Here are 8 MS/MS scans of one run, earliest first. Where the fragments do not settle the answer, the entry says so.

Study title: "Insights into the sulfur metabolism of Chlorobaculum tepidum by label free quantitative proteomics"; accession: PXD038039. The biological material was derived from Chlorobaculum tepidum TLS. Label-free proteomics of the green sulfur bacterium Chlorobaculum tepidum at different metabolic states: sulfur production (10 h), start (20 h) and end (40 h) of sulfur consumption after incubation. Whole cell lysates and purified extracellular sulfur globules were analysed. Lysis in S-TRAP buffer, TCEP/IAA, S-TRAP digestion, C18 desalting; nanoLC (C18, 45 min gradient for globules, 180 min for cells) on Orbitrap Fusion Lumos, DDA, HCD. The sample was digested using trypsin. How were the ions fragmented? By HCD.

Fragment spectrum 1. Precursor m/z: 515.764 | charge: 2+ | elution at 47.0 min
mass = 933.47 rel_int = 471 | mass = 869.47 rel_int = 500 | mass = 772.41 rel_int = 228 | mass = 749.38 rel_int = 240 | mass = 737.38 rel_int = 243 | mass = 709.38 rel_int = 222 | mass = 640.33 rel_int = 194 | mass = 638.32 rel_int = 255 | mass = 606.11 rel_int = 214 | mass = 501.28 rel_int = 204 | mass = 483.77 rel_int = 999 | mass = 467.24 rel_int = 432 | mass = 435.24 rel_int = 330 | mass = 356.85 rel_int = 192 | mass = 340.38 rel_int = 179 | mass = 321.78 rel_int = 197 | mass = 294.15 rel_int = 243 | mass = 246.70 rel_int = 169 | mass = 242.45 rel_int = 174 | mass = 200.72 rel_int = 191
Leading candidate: PPSVQEVM[Oxidation]K
P(correct): 98%
Modified residues: oxidation on M8
Cleavages seen: 4 of 8
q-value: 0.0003
Source protein: Citrate lyase, subunit2 (CT1088, Q8KDG2)
Residues: 339-347
Taxon: Chlorobaculum tepidum
Peaks accounted for:
mz,ion
294.15,y2
435.24,y8-CH4SO 2+
467.24,y8 2+
483.77,precursor-CH4SO 2+
638.32,b6
709.38,a7
737.38,b7
749.38,y6
869.47,y8-CH4SO
933.47,y8

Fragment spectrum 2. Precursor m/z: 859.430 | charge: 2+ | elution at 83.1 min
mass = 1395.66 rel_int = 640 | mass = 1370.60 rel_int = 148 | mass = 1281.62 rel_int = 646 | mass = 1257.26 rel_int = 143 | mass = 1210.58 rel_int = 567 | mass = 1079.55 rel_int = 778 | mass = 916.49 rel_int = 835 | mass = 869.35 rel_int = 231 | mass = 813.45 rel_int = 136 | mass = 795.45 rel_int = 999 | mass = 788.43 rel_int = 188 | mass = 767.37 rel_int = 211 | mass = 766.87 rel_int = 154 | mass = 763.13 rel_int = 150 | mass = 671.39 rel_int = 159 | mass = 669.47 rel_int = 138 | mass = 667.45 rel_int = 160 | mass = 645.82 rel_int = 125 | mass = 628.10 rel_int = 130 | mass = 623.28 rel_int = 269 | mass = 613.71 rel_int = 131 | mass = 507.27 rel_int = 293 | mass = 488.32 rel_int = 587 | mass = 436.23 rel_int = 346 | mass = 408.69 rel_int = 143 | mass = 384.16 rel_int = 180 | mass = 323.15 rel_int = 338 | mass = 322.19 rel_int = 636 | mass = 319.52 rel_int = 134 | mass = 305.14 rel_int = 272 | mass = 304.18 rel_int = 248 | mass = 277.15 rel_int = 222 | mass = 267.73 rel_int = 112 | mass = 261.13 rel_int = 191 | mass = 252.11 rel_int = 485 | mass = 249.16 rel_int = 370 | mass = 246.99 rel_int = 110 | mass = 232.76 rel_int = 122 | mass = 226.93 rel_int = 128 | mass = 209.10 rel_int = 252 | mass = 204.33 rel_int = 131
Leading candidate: IAHNAMYGAGQDIVTR as its M+1 isotope
P(correct): 99%
Modified residues: none
Cleavages seen: 8 of 15
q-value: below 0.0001
Source protein: Phosphoglucomutase/phosphomannomutase family protein (CT0279, Q8KFP3)
Residues: 178-193
Taxon: Chlorobaculum tepidum
Peaks accounted for:
mz,ion
209.10,int AH
252.11,int HN
304.18,b3-H2O
322.19,b3
323.15,int AHN
436.23,b4
488.32,y4
507.27,b5
766.87,y14 2+
767.37,y14 2+ M+1
788.43,y7
916.49,y9
1079.55,y10
1210.58,y11
1281.62,y12
1395.66,y13

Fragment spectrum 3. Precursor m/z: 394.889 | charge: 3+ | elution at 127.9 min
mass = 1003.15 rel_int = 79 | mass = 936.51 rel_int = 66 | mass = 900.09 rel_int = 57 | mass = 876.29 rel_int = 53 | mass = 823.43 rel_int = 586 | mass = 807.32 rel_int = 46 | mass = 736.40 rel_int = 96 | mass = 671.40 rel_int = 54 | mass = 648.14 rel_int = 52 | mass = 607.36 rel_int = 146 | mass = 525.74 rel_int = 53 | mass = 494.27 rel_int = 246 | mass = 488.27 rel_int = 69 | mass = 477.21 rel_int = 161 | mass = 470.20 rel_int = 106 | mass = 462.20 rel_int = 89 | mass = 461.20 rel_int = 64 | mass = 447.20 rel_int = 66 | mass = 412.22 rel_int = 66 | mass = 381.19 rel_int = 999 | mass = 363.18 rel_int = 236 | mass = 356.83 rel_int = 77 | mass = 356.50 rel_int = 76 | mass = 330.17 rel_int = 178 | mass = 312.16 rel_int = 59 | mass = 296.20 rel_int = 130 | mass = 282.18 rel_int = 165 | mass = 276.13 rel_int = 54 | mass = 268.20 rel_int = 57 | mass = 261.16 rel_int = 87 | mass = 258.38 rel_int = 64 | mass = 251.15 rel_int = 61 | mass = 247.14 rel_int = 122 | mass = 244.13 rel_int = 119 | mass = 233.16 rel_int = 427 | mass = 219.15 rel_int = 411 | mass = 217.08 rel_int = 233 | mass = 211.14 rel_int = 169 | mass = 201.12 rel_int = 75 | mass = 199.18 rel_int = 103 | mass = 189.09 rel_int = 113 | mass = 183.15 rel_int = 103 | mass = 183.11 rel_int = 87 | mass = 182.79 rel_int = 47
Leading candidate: VFISELIHD[Dehydrated]K
P(correct): 90%
Modified residues: dehydration on D9
Cleavages seen: 7 of 9
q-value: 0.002
Source protein: Adenylylsulfate reductase, alpha subunit (apsA, Q8KE27)
Residues: 190-199
Taxon: Chlorobaculum tepidum
Peaks accounted for:
mz,ion
183.11,int IS-H2O
189.09,int SE-CO
201.12,int IS
217.08,int SE
219.15,a2
233.16,int FI-CO
244.13,y2
247.14,b2
251.15,int IH
261.16,int FI
312.16,int ISE-H2O
330.17,int ISE
363.18,y3-H2O
381.19,y3
412.22,y7 2+
494.27,y4
607.36,y5
736.40,y6
823.43,y7
936.51,y8

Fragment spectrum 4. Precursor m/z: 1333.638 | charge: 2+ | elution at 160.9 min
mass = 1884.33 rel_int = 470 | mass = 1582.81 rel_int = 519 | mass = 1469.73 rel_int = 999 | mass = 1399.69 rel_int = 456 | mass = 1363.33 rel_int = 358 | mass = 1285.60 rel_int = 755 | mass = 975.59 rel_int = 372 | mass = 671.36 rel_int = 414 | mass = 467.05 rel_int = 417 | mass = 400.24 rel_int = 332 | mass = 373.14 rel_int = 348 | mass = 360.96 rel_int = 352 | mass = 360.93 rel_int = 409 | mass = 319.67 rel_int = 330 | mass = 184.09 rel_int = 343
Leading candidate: SDNTLGGSSTYIALSASYFTDEPIR as its M+1 isotope
P(correct): 60%
Next best: none of these, probability 40%
Peaks accounted for:
mz,ion
1285.60,y11
1469.73,y13
1582.81,y14

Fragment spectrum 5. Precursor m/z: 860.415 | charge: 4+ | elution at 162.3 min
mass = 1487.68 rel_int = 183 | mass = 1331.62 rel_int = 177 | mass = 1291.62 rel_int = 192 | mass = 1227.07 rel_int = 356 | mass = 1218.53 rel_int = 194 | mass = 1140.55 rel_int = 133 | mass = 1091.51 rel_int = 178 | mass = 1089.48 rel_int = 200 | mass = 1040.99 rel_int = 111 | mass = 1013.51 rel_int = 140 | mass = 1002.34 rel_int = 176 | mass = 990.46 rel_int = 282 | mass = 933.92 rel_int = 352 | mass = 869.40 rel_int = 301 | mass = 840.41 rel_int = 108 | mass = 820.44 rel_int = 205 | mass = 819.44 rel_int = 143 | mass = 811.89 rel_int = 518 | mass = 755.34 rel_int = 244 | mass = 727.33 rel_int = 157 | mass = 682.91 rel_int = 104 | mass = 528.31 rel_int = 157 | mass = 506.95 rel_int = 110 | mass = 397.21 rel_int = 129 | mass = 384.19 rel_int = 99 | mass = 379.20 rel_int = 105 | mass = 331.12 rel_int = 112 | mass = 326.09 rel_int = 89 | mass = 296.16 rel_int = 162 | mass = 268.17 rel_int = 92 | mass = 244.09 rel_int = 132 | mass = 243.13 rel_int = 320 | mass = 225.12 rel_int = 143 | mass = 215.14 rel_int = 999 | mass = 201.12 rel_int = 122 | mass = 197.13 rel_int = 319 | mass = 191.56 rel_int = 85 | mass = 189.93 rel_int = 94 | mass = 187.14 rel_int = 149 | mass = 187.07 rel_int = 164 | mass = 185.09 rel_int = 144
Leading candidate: unknown

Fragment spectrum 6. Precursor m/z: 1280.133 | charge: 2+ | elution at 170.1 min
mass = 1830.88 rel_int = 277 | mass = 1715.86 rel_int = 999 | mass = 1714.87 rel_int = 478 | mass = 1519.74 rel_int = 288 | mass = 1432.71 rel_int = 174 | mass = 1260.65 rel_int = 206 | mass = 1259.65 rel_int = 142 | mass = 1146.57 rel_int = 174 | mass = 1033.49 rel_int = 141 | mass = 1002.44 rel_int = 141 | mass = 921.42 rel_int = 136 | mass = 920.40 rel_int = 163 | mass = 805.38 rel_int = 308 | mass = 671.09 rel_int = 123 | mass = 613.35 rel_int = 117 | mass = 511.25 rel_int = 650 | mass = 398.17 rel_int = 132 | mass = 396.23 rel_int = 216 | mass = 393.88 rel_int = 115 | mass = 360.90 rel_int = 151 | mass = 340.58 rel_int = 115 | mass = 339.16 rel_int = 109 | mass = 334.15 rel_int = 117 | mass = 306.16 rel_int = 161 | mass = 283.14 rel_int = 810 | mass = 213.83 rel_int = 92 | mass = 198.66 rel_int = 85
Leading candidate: FWPGQIDPVSGDILLDEASQASGR as its M+1 isotope
P(correct): 90%
Modified residues: none
Cleavages seen: 7 of 23
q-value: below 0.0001
Source protein: Uncharacterized protein (CT2147, Q8KAK9)
Residues: 320-343
Taxon: Chlorobaculum tepidum
Peaks accounted for:
mz,ion
283.14,int PGQ
306.16,a2
334.15,b2
396.23,int PGQI
511.25,int PGQID
805.38,y8
920.40,y9
1033.49,y10
1146.57,y11
1259.65,y12
1260.65,y12 M+1
1714.87,y17
1715.86,y17 M+1

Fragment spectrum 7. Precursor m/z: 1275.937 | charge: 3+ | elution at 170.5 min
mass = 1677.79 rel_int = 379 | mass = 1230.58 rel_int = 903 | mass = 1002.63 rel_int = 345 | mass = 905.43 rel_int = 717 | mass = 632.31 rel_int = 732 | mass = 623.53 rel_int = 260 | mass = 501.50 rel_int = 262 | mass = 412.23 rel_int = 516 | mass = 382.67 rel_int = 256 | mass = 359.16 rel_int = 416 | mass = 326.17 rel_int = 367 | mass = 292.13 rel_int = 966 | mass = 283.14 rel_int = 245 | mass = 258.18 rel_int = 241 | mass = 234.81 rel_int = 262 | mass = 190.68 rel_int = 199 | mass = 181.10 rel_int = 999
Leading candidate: YQTEQGYLYFVIDKDGNIGQN[Deamidated]FPLDSWGYHAGK as its M+1 isotope
P(correct): 30%
Next best: YQTEQGYLYFVIDKDGNIGQNFPLDSWGYHAGK as its M+2 isotope, probability 10%; YQTEQGYLYFVIDKDGNIGQ[Deamidated]NFPLDSWGYHAGK as its M+1 isotope, probability 10%; YQTEQGYLYFVIDKDGN[Deamidated]IGQNFPLDSWGYHAGK as its M+1 isotope, probability 10%; none of these, probability 40%
Either deamidation, or the instrument picked a heavier isotope.
Peaks accounted for, assuming the first:
mz,ion
292.13,b2
326.17,int PLD
359.16,int QTE
412.23,y4
632.31,y6
905.43,y8
1230.58,y11

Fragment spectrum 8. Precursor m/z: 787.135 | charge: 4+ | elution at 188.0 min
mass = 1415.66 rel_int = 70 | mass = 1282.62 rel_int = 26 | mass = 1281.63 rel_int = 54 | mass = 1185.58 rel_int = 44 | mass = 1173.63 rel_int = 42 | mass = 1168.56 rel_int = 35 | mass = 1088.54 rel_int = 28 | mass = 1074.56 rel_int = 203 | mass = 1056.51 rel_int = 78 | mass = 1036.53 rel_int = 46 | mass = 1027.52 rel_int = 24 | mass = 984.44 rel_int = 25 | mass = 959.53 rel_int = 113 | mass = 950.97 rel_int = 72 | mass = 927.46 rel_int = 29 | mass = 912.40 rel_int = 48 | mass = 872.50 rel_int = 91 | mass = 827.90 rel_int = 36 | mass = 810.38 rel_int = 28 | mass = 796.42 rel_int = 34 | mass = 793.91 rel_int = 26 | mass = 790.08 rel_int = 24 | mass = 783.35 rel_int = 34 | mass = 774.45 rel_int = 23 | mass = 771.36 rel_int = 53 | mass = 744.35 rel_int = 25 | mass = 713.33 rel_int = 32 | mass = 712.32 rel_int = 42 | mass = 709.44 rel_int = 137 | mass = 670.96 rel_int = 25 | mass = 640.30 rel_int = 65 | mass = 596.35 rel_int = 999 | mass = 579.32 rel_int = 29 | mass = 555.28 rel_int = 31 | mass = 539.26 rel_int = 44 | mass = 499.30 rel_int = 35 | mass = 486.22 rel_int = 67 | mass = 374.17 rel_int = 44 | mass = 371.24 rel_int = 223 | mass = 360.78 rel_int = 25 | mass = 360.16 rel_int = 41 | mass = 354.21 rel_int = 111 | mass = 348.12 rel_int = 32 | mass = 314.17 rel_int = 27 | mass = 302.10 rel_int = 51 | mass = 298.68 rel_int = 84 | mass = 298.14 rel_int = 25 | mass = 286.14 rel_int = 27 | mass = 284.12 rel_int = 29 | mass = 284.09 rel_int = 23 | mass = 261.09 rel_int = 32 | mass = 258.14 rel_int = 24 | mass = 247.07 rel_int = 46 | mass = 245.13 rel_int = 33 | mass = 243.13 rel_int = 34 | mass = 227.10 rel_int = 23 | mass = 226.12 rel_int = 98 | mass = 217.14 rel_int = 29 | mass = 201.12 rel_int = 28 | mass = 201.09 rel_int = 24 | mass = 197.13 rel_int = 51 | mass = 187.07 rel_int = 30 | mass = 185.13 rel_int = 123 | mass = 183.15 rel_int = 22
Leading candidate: ALEGDPEAEKQIMELMDAVDSYIPQPVR as its M+1 isotope
P(correct): 99%
Modified residues: none
Cleavages seen: 18 of 27
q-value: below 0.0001
Source protein: Elongation factor Tu (tuf, Q8KAH0)
Residues: 177-204
Taxon: Chlorobaculum tepidum
Peaks accounted for:
mz,ion
185.13,b2
187.07,int EG
197.13,int PV
201.09,int EA
217.14,int IM-CO
226.12,int PQ
227.10,int PE
243.13,int LE
245.13,int IM
247.07,int MD
258.14,int EK
261.09,int ME
284.09,int EGD-H2O
286.14,int DAV
298.14,int PEA
298.68,y5 2+
302.10,int EGD
314.17,b3
354.21,y3-NH3
360.16,int LMD
371.24,y3
374.17,int IME
486.22,b5
499.30,y4
555.28,int PEAEK
579.32,y5-NH3
596.35,y5
709.44,y6
712.32,b7
771.36,b14 2+
783.35,b8
827.90,b15 2+
872.50,y7
912.40,b9
959.53,y8
1074.56,y9
1168.56,b11
1173.63,y10
1281.63,b12